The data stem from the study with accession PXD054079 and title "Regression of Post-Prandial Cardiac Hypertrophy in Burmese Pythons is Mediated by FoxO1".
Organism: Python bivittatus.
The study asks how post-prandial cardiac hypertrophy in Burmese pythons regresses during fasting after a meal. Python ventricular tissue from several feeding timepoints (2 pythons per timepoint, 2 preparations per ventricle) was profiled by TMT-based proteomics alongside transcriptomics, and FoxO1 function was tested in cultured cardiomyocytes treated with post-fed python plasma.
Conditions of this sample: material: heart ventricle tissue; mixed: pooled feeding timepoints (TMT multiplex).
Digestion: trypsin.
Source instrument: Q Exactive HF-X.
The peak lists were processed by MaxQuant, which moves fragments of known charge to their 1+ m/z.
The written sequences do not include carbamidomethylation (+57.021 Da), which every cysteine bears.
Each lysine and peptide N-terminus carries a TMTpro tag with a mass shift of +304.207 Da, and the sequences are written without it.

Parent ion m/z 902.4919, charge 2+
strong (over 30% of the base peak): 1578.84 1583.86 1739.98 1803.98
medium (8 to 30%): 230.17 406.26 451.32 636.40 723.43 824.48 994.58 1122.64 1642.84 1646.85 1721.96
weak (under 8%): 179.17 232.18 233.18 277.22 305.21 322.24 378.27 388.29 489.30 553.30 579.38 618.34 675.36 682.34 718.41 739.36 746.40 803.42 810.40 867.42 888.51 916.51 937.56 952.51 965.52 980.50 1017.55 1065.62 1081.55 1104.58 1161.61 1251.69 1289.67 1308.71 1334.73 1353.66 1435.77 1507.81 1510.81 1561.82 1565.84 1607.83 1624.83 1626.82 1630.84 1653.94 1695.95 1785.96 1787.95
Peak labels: y1 = 451.32, y2 = 579.38, y3 = 636.40, y4 = 723.43, y5 = 824.48, y6 = 937.56, y7 = 994.58, y8 = 1065.62, y9 = 1122.64, y10 = 1251.69, b1 = 406.26, b2 = 553.30, b3 = 682.34, b4 = 739.36, b5 = 810.40, b6 = 867.42, b7 = 980.50, b8 = 1081.55, b11 = 1353.66, y11-64 = 1334.73, b2-64 = 489.30, b3-64 = 618.34, b4-64 = 675.36, b5-64 = 746.40, b6-64 = 803.42, b7-64 = 916.51, b8-64 = 1017.55, b9-64 = 1104.58, b10-64 = 1161.61, b11-64 = 1289.67, a1 = 378.27, a7 = 952.51, p = 1803.98, tag ion = 305.21
Rank 1: TM[Oxidation]EGAGLTSGQK (prob. 99%)
Modified residues: oxidation on M2; Molecular formula: C63[13C]14H132N16[15N]4O26S; Calculated mass: 1802.9693 Da; Mass error: -0.1 ppm; Explained intensity: 43%; Bonds covered: 11 of 11; Protein's organism: Python bivittatus; Cleavage: one end was not made by the enzyme; Order not fixed by the main ion series: none